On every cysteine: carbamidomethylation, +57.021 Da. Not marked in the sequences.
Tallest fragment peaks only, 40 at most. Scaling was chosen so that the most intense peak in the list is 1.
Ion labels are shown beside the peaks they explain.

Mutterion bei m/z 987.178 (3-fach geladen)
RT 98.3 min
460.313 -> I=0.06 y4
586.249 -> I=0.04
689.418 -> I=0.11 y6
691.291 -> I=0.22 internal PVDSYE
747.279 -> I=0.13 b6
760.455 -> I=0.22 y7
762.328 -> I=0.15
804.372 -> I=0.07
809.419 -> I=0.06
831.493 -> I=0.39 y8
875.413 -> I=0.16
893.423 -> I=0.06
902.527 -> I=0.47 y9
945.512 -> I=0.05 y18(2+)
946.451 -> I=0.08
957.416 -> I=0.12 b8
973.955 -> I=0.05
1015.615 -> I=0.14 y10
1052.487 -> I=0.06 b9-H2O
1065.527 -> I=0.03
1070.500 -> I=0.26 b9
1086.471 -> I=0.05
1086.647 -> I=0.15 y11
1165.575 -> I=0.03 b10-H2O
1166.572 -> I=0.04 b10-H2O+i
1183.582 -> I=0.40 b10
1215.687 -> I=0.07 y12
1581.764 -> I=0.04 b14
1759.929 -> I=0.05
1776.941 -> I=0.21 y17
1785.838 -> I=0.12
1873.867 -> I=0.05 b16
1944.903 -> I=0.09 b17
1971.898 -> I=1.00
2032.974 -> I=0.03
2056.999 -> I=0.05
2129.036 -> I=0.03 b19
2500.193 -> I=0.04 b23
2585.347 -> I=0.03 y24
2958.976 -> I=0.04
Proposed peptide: LTCPDCPLLLPVDSYEAIAAAQTSLLK
Match probability: 99%
Runners-up: n/a
PTMs: only the fixed ones | Molecular formula: C131H215N31O42S2 | Theoretical neutral mass: 2958.5082 Da | Bond coverage: 14 of 26 | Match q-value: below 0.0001 | Neutral mass: 2958.512 Da | Stretches of unproven order: L1-C3, P4-C6, P7-L8, P11-S14, Q22-T23, S24-K27

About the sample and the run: Proteins were digested with trypsin. What were the spectra measured on? timsTOF Pro.